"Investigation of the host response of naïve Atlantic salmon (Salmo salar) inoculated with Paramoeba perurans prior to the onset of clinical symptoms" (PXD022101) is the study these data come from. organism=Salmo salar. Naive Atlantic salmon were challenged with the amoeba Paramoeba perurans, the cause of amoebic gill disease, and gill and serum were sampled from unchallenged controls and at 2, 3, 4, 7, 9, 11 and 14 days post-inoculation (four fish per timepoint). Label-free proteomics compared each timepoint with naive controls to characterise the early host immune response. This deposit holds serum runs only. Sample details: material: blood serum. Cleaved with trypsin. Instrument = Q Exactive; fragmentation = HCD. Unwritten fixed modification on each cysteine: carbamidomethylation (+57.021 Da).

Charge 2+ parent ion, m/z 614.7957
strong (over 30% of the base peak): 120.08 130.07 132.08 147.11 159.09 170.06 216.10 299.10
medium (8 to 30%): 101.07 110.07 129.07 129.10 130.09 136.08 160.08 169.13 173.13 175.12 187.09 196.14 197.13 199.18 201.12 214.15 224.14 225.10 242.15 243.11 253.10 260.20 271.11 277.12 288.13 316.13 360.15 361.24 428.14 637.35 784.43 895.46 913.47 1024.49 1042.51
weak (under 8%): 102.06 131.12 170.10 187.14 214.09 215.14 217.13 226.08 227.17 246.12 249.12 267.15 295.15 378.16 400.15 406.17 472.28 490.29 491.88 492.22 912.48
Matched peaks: 147.11 (y1 +K) | 260.20 (y2 +L) | 361.24 (y3 +T) | 490.29 (y4 +Q(+0.98)) | 637.35 (y5 +F) | 784.43 (y6 +F) | 913.47 (y7 +E) | 1042.51 (y8 +E) | 316.13 (b2 +WE) | 129.10 (y1-H2O) | 130.09 (y1-NH3) | 472.28 (y4-H2O) | 895.46 (y7-H2O) | 1024.49 (y8-H2O) | 288.13 (a2) | 360.15 (int FQ(+0.98)T-H2O) | 378.16 (int FQ(+0.98)T) | 102.06 (E immonium) | 120.08 (F immonium) | 159.09 (W immonium)
Candidate: WEEFFQ(+0.98)TLK
Confidence in the match: high
Modifications: deamidation on Q6 | Theoretical neutral mass: 1227.5812 Da | Matched intensity: 40% | Bonds covered: 8 of 8 | Order not shown by the fragments: none